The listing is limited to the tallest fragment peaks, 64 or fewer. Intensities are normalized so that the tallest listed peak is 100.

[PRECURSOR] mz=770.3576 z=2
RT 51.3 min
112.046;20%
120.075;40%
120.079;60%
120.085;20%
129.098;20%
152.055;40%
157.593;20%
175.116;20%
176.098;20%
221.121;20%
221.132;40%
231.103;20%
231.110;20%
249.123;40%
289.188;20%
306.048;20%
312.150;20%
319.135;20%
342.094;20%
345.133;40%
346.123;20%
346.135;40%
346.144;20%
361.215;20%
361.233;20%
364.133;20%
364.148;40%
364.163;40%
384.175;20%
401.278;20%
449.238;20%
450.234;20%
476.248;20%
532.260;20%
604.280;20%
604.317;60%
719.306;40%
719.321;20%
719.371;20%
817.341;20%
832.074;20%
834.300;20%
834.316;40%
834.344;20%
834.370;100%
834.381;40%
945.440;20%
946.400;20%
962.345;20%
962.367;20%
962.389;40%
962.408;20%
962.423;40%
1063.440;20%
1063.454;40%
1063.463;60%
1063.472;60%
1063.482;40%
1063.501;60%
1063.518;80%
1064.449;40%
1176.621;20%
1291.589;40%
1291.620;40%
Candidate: FTDLTQDDQDSVR
Confidence in the match: 0.99
Theoretical neutral mass: 1538.6849 Da; Precursor mass error: +10.2 ppm; Share of listed intensity explained: 31%; Source protein: Phosphatase PP2A regulatory subunit A/Splicing factor 3B subunit 1-like HEAT repeat domain-containing protein (CHLRE_11g477300v5, A0A2K3D8G0); Protein positions: 206-218; Measured neutral mass: 1538.701 Da; Termini: one end was not made by the enzyme
Peak assignments:
| m/z | ion |
|---|---|
| 834.370 | y7 |
| 120.079 | F immonium |
| 1063.463 | y9 |
| 221.132 | a2 |
| 249.123 | b2 |
| 346.135 | b3-H2O |
| 364.148 | b3 |
| 962.423 | y8 |
| 1064.449 | b9 |
| 1291.589 | y11 |
| 175.116 | y1 |
| 231.110 | b2-H2O |
| 361.215 | y3 |
| 476.248 | y4 |
| 719.321 | y6 |
| 817.341 | y7-NH3 |

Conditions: The sample material stems from Chlamydomonas reinhardtii. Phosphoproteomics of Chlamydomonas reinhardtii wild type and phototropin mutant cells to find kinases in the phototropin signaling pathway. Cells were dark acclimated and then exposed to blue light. Cleavage enzyme: trypsin. The mass spectrometer used for acquisition was TripleTOF 5600.